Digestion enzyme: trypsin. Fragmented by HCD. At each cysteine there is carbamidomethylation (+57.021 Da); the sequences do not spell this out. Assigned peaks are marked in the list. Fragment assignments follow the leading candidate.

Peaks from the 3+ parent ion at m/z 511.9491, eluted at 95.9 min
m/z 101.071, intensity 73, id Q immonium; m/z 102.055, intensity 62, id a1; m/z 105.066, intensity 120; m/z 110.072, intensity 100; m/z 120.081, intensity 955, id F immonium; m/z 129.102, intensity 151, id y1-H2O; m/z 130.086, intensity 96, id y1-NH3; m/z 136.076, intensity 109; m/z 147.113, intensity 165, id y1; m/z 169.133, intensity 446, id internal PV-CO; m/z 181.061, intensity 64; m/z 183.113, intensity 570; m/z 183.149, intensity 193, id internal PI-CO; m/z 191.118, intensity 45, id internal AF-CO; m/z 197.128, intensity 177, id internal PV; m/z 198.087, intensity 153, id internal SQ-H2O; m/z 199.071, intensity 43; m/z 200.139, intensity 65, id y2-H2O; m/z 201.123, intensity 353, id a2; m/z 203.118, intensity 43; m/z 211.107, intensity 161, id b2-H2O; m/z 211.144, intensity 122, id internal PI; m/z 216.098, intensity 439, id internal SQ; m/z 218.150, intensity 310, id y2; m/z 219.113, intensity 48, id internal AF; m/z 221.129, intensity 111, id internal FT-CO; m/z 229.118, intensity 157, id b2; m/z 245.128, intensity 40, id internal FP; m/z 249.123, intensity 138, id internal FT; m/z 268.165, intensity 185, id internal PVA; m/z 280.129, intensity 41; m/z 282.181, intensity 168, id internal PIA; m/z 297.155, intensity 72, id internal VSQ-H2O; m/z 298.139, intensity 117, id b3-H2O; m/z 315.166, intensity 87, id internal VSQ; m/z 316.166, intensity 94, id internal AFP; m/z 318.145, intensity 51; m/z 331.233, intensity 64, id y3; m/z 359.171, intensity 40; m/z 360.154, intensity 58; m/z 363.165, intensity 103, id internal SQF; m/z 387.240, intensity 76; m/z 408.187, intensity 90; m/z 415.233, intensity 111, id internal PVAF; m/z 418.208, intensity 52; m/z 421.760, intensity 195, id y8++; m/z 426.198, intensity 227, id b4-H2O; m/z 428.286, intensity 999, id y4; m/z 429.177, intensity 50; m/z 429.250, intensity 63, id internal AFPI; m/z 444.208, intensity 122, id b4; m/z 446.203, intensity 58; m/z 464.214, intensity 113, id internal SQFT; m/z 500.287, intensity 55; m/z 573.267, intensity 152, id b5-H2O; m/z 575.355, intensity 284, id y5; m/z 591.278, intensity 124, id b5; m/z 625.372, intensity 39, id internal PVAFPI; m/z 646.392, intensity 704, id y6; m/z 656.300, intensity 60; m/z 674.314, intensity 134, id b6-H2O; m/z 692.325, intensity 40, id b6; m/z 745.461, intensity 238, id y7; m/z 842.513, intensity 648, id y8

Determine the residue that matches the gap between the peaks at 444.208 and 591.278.
The separation is 147.070, consistent with phenylalanine (F) at residue mass 147.068.

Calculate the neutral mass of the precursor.
1532.825 Da, i.e. (m/z − 1.00728) × 3.

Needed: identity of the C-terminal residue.
That is lysine (K).

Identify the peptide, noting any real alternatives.
EVSQFTPVAFPIAK
Reliability: 99%
Runners-up: none close